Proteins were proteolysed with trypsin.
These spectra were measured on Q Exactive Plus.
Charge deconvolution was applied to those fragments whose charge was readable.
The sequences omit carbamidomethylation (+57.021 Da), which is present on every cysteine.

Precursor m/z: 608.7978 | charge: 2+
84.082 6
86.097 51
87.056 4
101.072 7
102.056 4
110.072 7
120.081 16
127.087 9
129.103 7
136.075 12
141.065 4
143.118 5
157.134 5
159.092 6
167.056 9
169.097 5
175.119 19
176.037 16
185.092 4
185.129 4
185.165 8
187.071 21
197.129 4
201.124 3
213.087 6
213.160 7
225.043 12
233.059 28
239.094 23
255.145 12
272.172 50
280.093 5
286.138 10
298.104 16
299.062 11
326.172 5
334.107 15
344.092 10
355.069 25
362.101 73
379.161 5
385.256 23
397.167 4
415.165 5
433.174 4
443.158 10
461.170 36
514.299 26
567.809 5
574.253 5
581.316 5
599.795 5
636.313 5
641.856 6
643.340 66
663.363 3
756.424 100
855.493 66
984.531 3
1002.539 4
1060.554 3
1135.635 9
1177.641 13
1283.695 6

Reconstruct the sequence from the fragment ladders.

Neutral mass 1215.581 Da (precursor m/z 608.7978, 2+).

y series, read from the C-terminus, beginning at water plus a proton (19.018):
y1 175.119: +156.101 = R
y2 272.172: +97.053 = P
y3 385.256: +113.084 = L/I
y4 514.299: +129.043 = E
y5 643.340: +129.041 = E
y6 756.424: +113.084 = L/I
y7 855.493: +99.069 = V
y8 984.531: +129.038 = E
From the end of the y ladder to the whole peptide (MH+): 232.06 = an unread stretch

b-ion ladder, read starting at the N-terminus, from a single proton (1.007):
b1 176.037: +175.030 = M(+15.99) with the terminal +27.99
b2 233.059: +57.022 = G
b3 362.101: +129.042 = E
b4 461.170: +99.069 = V
b5 574.253: +113.083 = L/I

The spectrum is assigned to [Formyl]-M[Oxidation]GEVLEEIPR, calculated mass 1215.581 Da. The masses do not tell L from I, so that choice is not read from the ladders.

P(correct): 90%
Assignments: y6 at 756.424; b3 at 362.101; y7 at 855.493; y5 at 643.340; imm(L/I) at 86.097; y2 at 272.172; b4 at 461.170; b2 at 233.059; y4 at 514.299; y3 at 385.256; int(GE) at 187.071; y1 at 175.119; b1 at 176.037; b3-CH4SO at 298.104; a3 at 334.107; y2-NH3 at 255.145; b4-H2O at 443.158; int(GEV) at 286.138; b3-H2O at 344.092; int(VL-CO) at 185.165; int(VL) at 213.160; prec-H2O++ at 599.795; b5 at 574.253; a4 at 433.174; imm(E) at 102.056; y8 at 984.531